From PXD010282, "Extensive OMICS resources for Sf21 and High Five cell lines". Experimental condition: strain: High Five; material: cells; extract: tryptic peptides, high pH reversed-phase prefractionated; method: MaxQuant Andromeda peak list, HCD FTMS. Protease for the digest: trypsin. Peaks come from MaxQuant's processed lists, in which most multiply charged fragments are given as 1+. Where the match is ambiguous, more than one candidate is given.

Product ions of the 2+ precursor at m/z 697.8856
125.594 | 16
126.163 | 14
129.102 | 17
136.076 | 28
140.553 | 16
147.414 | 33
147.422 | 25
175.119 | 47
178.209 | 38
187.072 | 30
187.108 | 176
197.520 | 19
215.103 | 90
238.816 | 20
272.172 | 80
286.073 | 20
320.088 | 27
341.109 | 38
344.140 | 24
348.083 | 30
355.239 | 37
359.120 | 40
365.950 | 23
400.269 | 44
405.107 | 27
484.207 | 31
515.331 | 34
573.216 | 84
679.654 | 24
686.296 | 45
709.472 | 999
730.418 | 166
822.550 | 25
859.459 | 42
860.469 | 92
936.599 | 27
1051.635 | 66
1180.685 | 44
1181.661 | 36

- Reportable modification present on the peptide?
  No.

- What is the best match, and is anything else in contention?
  DVEDNIPIVKPR
Reliability: 99%

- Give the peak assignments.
  y1 = 175.119, y2 = 272.172, y3 = 400.269, y6 = 709.472, y6 2+ = 355.239, y7 = 822.550, y8 = 936.599, y9 = 1051.635, y10 = 1180.685, b2 = 215.103, b3 = 344.140, b5 = 573.216, b6 = 686.296, a2 = 187.108, internal EDN-H2O = 341.109, internal EDN = 359.120

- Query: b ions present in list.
  b2, b3, b5 and b6.